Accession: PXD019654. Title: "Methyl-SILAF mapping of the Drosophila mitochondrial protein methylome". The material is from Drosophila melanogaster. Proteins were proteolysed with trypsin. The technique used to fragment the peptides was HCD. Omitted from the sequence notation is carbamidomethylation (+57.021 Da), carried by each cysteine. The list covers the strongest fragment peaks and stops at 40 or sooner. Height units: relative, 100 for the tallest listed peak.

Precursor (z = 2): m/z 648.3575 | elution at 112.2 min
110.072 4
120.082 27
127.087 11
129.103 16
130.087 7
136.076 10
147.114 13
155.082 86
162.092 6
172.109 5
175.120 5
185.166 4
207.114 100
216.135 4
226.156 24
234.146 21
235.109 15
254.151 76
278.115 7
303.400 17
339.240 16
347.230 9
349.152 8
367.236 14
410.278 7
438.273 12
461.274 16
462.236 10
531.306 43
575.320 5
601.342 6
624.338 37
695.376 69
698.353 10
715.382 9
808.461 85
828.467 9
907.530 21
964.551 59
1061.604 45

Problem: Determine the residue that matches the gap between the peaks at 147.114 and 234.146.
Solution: With a residue mass of 87.032, serine (S) matches the gap of 87.032.

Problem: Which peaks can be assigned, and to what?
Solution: {"imm F": 120.082, "int PG-CO": 127.087, "y1-H2O": 129.103, "y1-NH3": 130.087, "imm Y": 136.076, "y1": 147.114, "int PG": 155.082, "a2": 207.114, "y2-H2O": 216.135, "y2": 234.146, "b2": 235.109, "int PGV": 254.151, "int YN": 278.115, "y3": 347.230, "int AYN": 349.152, "int PGVL": 367.236, "int PGVLA": 438.273, "y4": 461.274, "int LAYN": 462.236, "y10++": 531.306, "b6": 601.342, "y5": 624.338, "y6": 695.376, "y7": 808.461, "y8": 907.530, "y9": 964.551, "y10": 1061.604}

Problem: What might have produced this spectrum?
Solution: SFPGVLAYNISK (confidence 0.99)

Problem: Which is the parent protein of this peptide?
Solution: RH24570p (CG2907, Q8IGG7), residues 160 to 171; number of other genes with the same peptide: 1.

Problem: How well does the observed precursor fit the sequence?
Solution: +6.4 ppm, based on a calculated m/z of 648.3533.

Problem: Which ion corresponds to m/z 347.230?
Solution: m/z 347.230 is due to y3, that is, the last 3 residues (ISK), charge 1+.